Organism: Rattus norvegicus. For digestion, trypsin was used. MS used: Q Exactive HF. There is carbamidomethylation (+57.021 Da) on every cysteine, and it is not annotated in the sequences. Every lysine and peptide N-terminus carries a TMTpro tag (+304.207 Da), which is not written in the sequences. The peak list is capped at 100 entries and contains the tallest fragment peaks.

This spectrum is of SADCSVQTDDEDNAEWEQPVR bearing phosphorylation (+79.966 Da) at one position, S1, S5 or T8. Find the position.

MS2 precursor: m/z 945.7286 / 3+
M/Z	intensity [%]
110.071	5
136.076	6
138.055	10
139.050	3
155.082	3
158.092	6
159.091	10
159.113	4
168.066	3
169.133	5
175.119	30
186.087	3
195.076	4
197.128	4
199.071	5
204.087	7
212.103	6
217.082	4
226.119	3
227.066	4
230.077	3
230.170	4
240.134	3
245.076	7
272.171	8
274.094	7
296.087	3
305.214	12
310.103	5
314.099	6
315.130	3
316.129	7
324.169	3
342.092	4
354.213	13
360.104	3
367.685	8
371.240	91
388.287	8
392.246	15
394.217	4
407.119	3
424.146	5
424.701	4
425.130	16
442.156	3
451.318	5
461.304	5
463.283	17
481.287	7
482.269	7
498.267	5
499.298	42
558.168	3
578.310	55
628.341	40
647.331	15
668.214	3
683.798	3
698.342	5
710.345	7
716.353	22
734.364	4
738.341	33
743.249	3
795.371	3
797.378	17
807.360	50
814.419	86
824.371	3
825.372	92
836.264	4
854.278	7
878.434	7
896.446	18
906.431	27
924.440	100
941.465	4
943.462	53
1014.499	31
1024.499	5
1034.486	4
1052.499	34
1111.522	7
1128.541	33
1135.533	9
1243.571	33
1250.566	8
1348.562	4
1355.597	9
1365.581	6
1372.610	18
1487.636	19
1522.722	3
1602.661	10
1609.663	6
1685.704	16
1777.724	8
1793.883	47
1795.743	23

Result: site T8, SADCSVQT(+79.97)DDEDNAEWEQPVR. It is T8, and not S5, that fits b5 at 825.372, b6 at 924.440 and b7 at 1052.499. With the modification on T8 there is a fit to b3 at 578.310, b5 at 825.372 and b6 at 924.440; with it on S1 there is not.

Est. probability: 0.99
Assignments: 175.119 y1, 371.240 y3, 499.298 y4, 628.341 y5, 814.419 y6, 943.462 y7, 1014.499 y8, 1128.541 y9, 1243.571 y10, 1372.610 y11, 1487.636 y12, 1602.661 y13, 392.246 b1, 463.283 b2, 578.310 b3, 738.341 b4, 825.372 b5, 924.440 b6, 1052.499 b7, 158.092 y1-NH3, 354.213 y3-NH3, 481.287 y4-H2O, 482.269 y4-NH3, 1111.522 y9-NH3, 1685.704 y14-H3PO4, 807.360 b5-H2O, 906.431 b6-H2O, 1034.486 b7-H2O, 1135.533 b8-H3PO4, 1250.566 b9-H3PO4, 1365.581 b10-H3PO4, 1609.663 b12-H3PO4, 710.345 a4, 797.378 a5, 896.446 a6, 1024.499 a7, 169.133 internal-PV-CO, 186.087 internal-NA, 197.128 internal-PV, 217.082 internal-DE-CO, 226.119 internal-QP, 227.066 internal-DE-H2O, 230.077 internal-DN, 245.076 internal-DE, 315.130 internal-NAE, 316.129 internal-EW, 342.092 internal-DDE-H2O, 360.104 internal-DDE, 159.091 W immonium, 305.214 cleaved tag